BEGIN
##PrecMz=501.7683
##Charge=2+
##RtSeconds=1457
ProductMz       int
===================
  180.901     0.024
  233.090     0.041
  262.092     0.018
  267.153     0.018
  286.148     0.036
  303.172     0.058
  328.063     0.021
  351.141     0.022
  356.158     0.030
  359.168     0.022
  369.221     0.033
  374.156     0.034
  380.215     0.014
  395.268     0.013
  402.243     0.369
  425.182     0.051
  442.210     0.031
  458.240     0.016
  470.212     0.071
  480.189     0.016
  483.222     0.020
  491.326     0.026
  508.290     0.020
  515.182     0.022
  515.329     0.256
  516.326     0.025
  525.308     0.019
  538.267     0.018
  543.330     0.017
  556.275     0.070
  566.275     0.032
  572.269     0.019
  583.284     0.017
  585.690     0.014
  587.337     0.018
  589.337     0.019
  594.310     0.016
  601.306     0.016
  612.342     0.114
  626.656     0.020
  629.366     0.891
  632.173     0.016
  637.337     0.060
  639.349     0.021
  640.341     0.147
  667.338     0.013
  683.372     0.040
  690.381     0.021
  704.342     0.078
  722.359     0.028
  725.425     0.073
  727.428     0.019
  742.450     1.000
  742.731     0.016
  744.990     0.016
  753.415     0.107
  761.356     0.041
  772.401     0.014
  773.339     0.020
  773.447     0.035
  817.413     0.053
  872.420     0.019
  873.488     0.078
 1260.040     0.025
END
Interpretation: EMLNLVQR
Conf.: 0.99
Theoretical neutral mass: 1001.5328 Da
Precursor error: -10.7 ppm
Explained intensity: 65%
Bond coverage: 6 of 7
Taxon: Periconia digitata
Observed mass: 1001.522 Da
Residues the ladder does not order: Q7-R8
Fragment assignments: y6 at 742.450; y5 at 629.366; y3 at 402.243; y4 at 515.329; y5-NH3 at 612.342; y7 at 873.488; y6-NH3 at 725.425; y2 at 303.172; a2 at 233.090; y2-NH3 at 286.148; b3-H2O at 356.158; b5-H2O at 583.284

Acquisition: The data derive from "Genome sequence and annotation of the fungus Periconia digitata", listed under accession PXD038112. Sample species: Periconia digitata. Mycelium ground in liquid nitrogen, sequential Tris/NaCl/urea/guanidine extraction, reduction, alkylation, trypsin digestion, C18 cleanup; nanoUHPLC timsTOF Pro PASEF DDA, Aurora C18 column, 57 min gradient. Sample conditions: strain: Y3 (CNCM I-4278); material: mycelium. Enzyme used for proteolysis: trypsin. Analysis was carried out on timsTOF Pro.